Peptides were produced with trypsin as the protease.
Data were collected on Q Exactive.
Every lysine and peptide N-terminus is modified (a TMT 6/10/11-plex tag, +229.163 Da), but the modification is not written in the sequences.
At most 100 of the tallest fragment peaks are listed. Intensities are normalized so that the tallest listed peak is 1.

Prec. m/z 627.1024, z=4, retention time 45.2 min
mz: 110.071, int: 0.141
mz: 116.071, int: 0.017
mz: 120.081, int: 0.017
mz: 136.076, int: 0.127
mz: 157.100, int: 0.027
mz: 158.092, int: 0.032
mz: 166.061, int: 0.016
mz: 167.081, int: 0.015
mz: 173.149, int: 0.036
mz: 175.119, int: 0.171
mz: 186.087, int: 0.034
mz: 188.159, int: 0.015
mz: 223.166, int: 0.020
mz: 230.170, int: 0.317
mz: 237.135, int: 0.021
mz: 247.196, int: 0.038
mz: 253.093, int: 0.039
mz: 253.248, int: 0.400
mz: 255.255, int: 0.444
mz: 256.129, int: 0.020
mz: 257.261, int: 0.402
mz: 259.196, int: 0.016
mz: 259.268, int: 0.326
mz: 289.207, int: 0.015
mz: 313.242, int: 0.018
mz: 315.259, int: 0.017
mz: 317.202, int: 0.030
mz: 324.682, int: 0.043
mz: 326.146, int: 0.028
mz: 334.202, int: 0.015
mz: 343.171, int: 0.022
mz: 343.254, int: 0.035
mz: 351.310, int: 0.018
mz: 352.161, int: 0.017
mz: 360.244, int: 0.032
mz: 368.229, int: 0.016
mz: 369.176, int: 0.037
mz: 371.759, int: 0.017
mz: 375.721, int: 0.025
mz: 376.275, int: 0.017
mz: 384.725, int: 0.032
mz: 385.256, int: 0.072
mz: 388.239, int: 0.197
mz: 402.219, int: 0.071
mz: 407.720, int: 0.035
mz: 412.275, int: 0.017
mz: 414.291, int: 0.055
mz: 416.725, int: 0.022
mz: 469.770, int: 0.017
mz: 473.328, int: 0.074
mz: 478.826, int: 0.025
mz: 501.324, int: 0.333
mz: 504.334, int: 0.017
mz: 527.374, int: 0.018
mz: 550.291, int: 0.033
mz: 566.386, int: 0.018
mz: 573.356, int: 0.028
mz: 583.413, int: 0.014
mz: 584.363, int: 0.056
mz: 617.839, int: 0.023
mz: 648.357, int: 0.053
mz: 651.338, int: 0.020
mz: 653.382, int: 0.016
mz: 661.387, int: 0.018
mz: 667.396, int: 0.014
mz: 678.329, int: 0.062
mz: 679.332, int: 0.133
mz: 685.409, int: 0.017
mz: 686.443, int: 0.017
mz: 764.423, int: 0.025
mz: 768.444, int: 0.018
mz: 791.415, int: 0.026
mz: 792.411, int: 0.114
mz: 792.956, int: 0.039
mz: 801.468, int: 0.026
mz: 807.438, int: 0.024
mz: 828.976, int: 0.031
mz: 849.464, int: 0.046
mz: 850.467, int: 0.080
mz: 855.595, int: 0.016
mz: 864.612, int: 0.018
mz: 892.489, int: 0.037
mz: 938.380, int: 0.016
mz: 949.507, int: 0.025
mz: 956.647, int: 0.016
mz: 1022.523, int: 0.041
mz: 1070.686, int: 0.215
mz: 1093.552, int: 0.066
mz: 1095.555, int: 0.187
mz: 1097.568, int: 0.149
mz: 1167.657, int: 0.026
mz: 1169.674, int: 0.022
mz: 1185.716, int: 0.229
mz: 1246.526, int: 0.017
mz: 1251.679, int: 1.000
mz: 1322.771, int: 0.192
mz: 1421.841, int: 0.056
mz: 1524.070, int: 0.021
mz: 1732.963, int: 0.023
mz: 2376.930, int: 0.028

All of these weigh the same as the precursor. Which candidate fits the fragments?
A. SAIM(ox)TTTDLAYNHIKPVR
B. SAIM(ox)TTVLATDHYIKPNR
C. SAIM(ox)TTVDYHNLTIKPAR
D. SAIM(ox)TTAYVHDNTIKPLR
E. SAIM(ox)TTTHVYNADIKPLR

SAIM(ox)TTAYVHDNTIKPLR, labeled D.

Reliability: 99%
Fragment matches: 110.071 (immonium H), 136.076 (immonium Y), 158.092 (y1-NH3), 175.119 (y1), 230.170 (intact tag), 289.207 (a1), 317.202 (b1), 352.161 (internal VHD), 360.244 (a2), 368.229 (y3-NH3), 371.759 (y4++), 385.256 (y3), 388.239 (b2), 473.328 (a3), 478.826 (y6++), 501.324 (b3), 584.363 (b4-CH4SO), 648.357 (b4), 653.382 (y9-NH3++), 685.409 (b5-CH4SO), 686.443 (internal NTIK), 792.956 (y11++), 855.595 (y5), 956.647 (y6), 1070.686 (y7), 1185.716 (y8), 1322.771 (y9), 1421.841 (y10)